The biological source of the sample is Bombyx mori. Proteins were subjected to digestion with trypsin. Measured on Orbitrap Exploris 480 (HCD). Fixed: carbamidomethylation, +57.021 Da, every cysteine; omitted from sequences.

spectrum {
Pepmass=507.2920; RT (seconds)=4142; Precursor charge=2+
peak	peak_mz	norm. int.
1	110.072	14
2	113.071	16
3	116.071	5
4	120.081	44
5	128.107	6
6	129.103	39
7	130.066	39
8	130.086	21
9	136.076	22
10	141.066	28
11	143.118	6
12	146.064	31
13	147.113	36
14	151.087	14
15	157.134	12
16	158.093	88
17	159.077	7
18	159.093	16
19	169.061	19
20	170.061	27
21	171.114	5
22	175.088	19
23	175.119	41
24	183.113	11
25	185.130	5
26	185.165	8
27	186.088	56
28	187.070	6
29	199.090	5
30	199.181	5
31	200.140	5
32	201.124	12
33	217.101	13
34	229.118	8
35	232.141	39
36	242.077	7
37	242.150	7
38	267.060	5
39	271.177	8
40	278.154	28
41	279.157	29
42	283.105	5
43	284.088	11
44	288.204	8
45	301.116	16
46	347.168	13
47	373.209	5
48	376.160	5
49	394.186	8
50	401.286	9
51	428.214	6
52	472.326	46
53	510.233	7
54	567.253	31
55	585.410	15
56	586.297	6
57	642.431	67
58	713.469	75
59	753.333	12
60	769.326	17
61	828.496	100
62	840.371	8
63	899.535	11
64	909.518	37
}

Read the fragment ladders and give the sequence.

Neutral precursor mass: 1012.569 Da, from m/z 507.2920 at charge 2+.

y ladder, read from the C-terminal end, beginning with water plus a proton (19.018):
y1 175.119: +156.101 = R
y2 288.204: +113.085 = L/I
y3 401.286: +113.082 = L/I
y4 472.326: +71.040 = A
y5 585.410: +113.084 = L/I
y6 642.431: +57.021 = G
y7 713.469: +71.038 = A
y8 828.496: +115.027 = D
y9 899.535: +71.039 = A
Delta mass, final y ion to intact peptide (MH+): 114.04 = N

b ladder as read from the N-terminus, with a proton (1.007) as the base:
b2 186.088: +185.081 = a gap (could be A + N, or G + Q, in either order)
b3 301.116: +115.028 = D

Record: peptide NADAGIALIR, matched; mass 1012.567 Da, calculated. The masses do not tell L from I, so that choice is not read from the ladders.

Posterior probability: 0.99
Assigned peaks: 143.118 internal-GI-CO, 157.134 internal-IA-CO, 158.093 a2, 159.077 internal-AD-CO, 169.061 b2-NH3, 171.114 internal-GI, 175.119 y1, 185.130 internal-IA, 186.088 b2, 187.070 internal-AD, 242.150 internal-AGI, 271.177 y2-NH3, 283.105 b3-H2O, 284.088 b3-NH3, 288.204 y2, 301.116 b3, 401.286 y3, 472.326 y4, 585.410 y5, 642.431 y6, 713.469 y7, 828.496 y8, 899.535 y9